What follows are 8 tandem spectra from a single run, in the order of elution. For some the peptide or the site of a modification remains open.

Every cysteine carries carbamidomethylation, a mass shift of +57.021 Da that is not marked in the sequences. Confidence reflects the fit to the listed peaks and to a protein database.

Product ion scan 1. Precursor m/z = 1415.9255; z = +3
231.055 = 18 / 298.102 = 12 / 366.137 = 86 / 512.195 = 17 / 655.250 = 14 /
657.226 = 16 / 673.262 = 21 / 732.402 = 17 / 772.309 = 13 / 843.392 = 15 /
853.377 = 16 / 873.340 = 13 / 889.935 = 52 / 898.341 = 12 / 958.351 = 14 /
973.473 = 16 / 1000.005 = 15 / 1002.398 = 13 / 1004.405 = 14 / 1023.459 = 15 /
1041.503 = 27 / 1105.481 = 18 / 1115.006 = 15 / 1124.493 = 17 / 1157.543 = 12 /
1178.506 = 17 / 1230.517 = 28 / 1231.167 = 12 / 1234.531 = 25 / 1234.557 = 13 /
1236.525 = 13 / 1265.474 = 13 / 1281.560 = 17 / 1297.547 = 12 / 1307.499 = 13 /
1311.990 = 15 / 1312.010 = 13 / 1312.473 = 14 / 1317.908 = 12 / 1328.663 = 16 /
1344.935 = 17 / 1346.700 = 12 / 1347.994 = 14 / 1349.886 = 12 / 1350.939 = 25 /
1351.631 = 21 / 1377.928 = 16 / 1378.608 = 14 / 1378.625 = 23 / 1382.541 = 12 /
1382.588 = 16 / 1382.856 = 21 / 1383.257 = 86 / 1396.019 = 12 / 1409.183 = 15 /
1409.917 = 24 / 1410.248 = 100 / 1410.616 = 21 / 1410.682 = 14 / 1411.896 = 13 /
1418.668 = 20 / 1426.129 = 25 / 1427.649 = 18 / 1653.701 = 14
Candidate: EEALDDAEEPES[+79.9663]PPPPPRS[+79.9663]PS[+79.9663]PEPTVVDTPSHASQSAR
Confidence in the match: tentative
Fragment assignments: 1410.248 = parent-NH3+++ | 1383.257 = parent-H3PO4+++ | 889.935 = y17++ | 1041.503 = y10 | 1426.129 = y26++ | 1409.917 = parent-H2O+++ | 673.262 = b6 | 843.392 = y8 | 655.250 = b6-H2O | 1002.398 = b9 | 873.340 = b8 | 1396.019 = b24++

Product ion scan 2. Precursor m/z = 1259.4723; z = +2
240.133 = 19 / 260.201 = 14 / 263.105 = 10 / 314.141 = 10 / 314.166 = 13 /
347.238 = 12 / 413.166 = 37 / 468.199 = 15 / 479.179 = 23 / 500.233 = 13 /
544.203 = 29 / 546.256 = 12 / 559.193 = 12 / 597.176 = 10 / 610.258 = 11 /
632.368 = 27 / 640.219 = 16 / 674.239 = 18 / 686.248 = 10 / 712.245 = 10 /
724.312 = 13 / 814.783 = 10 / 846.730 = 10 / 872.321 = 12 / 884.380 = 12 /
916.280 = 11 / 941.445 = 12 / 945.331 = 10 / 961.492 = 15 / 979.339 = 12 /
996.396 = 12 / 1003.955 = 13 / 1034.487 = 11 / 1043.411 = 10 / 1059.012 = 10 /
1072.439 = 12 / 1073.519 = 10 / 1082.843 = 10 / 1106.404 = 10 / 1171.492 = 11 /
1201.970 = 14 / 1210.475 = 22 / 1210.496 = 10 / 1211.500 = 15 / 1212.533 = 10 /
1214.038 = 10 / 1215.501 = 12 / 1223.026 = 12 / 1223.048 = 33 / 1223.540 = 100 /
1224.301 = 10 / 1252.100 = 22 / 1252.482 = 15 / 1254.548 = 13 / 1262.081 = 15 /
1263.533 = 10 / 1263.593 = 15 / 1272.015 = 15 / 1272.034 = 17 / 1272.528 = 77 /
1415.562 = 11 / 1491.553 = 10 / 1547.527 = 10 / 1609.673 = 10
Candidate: PDEAMEDGEEGS[+79.9663]DDEAEWVVTK
Confidence in the match: tentative
Fragment assignments: 413.166 = b4 | 544.203 = b5 | 632.368 = y5 | 1210.475 = parent-H3PO4++ | 961.492 = y8 | 1415.562 = y12

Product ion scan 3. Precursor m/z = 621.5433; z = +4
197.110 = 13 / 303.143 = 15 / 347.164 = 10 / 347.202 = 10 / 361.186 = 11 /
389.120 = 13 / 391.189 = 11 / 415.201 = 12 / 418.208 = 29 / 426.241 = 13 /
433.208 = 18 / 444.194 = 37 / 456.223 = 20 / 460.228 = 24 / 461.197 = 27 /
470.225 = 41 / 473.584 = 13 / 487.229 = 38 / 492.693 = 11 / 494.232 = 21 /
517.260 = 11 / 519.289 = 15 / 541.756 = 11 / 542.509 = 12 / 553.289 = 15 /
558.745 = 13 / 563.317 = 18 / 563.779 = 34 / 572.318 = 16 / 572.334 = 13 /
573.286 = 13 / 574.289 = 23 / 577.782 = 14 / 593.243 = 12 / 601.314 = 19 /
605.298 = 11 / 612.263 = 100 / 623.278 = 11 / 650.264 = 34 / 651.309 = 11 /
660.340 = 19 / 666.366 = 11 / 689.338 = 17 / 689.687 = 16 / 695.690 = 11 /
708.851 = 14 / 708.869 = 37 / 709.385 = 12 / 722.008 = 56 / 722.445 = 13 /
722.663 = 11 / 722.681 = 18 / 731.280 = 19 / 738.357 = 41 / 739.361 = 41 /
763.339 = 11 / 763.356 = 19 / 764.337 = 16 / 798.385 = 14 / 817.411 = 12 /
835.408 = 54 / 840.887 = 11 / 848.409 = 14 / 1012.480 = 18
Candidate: AT[+79.9663]FPDKEPTPPPITSSHLPSHF
Confidence in the match: tentative
Other possibilities: ATFPDKEPT[+79.9663]PPPITSSHLPSHF, doubtful
Positional isomers that this scan does not fully resolve.
Fragment assignments (best match): 487.229 = y4 | 708.869 = y13++ | 456.223 = y8++ | 660.340 = y12++ | 1012.480 = y9 | 303.143 = y2

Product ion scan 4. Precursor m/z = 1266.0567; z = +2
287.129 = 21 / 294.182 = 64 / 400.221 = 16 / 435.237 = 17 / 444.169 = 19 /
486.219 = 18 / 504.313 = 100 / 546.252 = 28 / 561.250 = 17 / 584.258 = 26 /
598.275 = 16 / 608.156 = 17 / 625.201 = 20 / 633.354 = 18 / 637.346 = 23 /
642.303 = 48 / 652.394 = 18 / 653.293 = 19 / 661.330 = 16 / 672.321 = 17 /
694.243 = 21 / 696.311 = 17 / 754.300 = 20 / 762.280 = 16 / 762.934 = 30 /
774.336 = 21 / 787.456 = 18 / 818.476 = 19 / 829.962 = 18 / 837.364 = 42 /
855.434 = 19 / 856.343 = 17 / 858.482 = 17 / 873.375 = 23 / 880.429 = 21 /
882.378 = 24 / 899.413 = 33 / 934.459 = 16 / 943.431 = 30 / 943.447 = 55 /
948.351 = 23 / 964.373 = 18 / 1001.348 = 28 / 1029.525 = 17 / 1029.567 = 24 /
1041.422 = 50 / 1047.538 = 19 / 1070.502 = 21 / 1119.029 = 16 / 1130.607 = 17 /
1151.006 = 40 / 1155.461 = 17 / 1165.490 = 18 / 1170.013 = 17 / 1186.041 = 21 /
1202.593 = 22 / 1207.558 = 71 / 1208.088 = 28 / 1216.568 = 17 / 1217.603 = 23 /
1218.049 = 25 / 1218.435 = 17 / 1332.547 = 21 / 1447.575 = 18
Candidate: LPSTDQQESCSS[+79.9663]TPGLEEPLFK picked at isotope +1
Confidence in the match: doubtful
Other possibilities: LPSTDQQESCS[+79.9663]STPGLEEPLFK picked at isotope +1, doubtful; LPSTDQQES[+79.9663]CSSTPGLEEPLFK picked at isotope +1, doubtful; LPSTDQQESCSST[+79.9663]PGLEEPLFK picked at isotope +1, doubtful
Positional isomers that this scan does not fully resolve.
Fragment assignments (best match): 504.313 = y4 | 294.182 = y2 | 642.303 = b6 | 899.413 = b8 | 1029.567 = y9 | 882.378 = b8-NH3 | 633.354 = y5 | 1216.568 = parent-H3PO4++ | 1130.607 = y10

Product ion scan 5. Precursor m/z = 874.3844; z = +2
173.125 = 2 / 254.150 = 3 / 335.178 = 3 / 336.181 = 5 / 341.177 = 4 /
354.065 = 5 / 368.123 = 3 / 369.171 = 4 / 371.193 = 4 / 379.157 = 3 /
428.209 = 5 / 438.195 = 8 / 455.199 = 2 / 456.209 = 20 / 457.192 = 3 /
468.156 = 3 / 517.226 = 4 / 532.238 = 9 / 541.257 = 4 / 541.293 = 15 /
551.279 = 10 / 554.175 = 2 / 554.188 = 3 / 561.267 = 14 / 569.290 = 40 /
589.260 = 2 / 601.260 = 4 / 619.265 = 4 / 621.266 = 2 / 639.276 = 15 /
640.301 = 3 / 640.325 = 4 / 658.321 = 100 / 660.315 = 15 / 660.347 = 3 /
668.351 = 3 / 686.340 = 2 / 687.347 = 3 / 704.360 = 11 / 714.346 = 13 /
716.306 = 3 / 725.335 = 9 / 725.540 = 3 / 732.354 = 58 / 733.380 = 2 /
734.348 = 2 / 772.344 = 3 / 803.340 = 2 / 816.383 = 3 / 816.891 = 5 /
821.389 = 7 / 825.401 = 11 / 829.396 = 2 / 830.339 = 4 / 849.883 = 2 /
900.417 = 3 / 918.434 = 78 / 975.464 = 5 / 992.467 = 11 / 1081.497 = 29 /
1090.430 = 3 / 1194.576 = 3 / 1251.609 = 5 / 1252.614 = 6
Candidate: S[+79.9663]LSEGLYPYPPEMGK
Confidence in the match: leaning
Other possibilities: SLS[+79.9663]EGLYPYPPEMGK, doubtful
Positional isomers that this scan does not fully resolve.
Species: Homo sapiens
Fragment assignments (best match): 658.321 = y6 | 918.434 = y8 | 732.354 = b7-H3PO4 | 569.290 = b6-H3PO4 | 1081.497 = y9 | 456.209 = b5-H3PO4 | 561.267 = y5 | 825.401 = parent-H3PO4++ | 992.467 = b9-H3PO4 | 725.335 = y13-H2O++ | 821.389 = y7 | 1252.614 = y11 isotope | 1251.609 = y11 | 541.257 = y9++ | 830.339 = b7 | 554.188 = b5 | 640.301 = y6-H2O | 1090.430 = b9 | 1194.576 = y10 | 368.123 = b3 | 900.417 = y8-H2O | 335.178 = y3 | 829.396 = b8-H3PO4 | 455.199 = int PPEM | 734.348 = y13++

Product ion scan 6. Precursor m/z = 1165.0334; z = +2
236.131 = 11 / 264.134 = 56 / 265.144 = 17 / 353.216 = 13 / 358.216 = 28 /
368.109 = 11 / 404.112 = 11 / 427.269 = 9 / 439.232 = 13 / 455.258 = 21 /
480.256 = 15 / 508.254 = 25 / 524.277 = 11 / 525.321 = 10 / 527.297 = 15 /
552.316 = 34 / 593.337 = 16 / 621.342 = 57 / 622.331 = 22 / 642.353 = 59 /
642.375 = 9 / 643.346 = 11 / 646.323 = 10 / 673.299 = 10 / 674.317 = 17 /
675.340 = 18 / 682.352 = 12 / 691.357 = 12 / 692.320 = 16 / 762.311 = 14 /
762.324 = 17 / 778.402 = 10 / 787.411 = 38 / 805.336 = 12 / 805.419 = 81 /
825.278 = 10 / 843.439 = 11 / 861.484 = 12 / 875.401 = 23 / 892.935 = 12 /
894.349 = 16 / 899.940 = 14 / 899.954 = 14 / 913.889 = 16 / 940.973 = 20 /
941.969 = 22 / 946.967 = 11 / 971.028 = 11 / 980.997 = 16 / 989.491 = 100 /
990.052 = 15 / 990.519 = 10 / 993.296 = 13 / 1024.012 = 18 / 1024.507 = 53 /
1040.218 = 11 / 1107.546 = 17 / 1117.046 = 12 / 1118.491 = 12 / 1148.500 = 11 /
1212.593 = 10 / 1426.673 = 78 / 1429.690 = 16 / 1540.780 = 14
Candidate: PSS[+79.9663]PPPFLPAASEEAEPAEGLR
Confidence in the match: tentative
Fragment assignments: 989.491 = y19++ | 805.419 = b8-H3PO4 | 1426.673 = y14 | 642.353 = y6 | 552.316 = int PPPFL | 940.973 = y18++ | 1024.012 = y20-H3PO4++ | 980.997 = y19-NH3++ | 527.297 = y5-H2O | 353.216 = int LPAA | 439.232 = int PPPF

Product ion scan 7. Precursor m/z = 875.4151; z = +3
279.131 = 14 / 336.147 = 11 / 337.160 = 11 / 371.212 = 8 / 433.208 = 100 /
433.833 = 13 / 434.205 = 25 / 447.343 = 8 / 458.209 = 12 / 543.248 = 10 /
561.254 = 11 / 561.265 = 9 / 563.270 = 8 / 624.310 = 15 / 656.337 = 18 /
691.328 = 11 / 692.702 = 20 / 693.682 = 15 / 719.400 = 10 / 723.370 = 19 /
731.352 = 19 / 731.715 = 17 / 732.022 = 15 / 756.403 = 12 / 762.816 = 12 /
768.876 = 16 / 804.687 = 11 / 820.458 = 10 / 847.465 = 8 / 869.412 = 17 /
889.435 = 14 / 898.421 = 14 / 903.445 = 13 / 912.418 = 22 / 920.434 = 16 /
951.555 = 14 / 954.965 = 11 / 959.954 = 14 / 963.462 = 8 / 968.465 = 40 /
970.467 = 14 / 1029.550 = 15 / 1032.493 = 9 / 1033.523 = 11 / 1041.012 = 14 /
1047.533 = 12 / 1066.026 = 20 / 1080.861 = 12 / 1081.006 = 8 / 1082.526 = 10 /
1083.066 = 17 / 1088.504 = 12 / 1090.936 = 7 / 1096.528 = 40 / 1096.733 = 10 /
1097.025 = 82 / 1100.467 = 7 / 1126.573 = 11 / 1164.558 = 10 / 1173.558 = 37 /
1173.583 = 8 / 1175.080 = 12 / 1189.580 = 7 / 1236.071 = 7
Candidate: ASPHATPSTLHFPTS[+79.9663]PIIQQPGPY
Confidence in the match: leaning
Other possibilities: AS[+79.9663]PHATPSTLHFPTSPIIQQPGPY, doubtful; ASPHAT[+79.9663]PSTLHFPTSPIIQQPGPY, doubtful
Positional isomers that this scan does not fully resolve.
Species: Homo sapiens
Fragment assignments (best match): 433.208 = y4 | 1097.025 = b20++ isotope | 968.465 = b18++ | 1096.528 = b20++ | 1173.558 = b22++ | 723.370 = b14++ | 731.352 = b8-H2O | 869.412 = parent-H2O+++ | 624.310 = b12++ | 279.131 = y2 | 1047.533 = b20-H3PO4++ | 1082.526 = b11-H2O | 1164.558 = b22-H2O++ | 561.265 = y5 | 1032.493 = b19++ | 1081.006 = y19++

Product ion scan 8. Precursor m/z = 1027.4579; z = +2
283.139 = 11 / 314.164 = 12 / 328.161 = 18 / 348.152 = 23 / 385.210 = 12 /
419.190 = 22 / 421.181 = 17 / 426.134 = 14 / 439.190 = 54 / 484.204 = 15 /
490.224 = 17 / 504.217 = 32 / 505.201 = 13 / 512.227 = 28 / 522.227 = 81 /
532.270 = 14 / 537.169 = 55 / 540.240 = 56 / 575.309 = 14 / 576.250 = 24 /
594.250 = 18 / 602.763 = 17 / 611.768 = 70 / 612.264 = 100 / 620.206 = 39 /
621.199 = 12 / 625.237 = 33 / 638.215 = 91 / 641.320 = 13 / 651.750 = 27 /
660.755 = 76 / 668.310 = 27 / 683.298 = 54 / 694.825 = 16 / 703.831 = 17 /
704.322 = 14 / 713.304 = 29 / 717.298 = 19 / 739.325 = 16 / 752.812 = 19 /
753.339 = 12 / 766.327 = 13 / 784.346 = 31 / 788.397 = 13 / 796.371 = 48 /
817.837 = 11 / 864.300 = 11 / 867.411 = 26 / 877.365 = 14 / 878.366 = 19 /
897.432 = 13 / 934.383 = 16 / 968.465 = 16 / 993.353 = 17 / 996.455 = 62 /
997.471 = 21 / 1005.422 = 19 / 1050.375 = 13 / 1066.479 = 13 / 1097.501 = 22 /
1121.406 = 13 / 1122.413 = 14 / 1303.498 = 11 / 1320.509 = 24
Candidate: S[+79.9663]SPGQTPEEGAQALAEFAAL
Confidence in the match: tentative
Other possibilities: SS[+79.9663]PGQTPEEGAQALAEFAAL, doubtful
Positional isomers that this scan does not fully resolve.
Species: Homo sapiens
Fragment assignments (best match): 612.264 = int PEEGAQ | 638.215 = b6 | 540.240 = b6-H3PO4 | 537.169 = b5 | 439.190 = b5-H3PO4 | 620.206 = b6-H2O | 1320.509 = b13 | 348.152 = int AEF | 419.190 = int AEFA | 328.161 = int GAQA | 993.353 = b9 | 484.204 = int PEEGA | 1122.413 = b11 isotope | 532.270 = y5-H2O | 1121.406 = b11 | 766.327 = b8-H3PO4 | 1050.375 = b10 | 385.210 = int ALAE | 283.139 = int PGQ

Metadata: In terms of species, the sample is from Homo sapiens. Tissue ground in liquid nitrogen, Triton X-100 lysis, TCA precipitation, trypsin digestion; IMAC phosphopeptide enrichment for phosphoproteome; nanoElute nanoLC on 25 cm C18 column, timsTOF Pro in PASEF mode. The sample was digested using trypsin.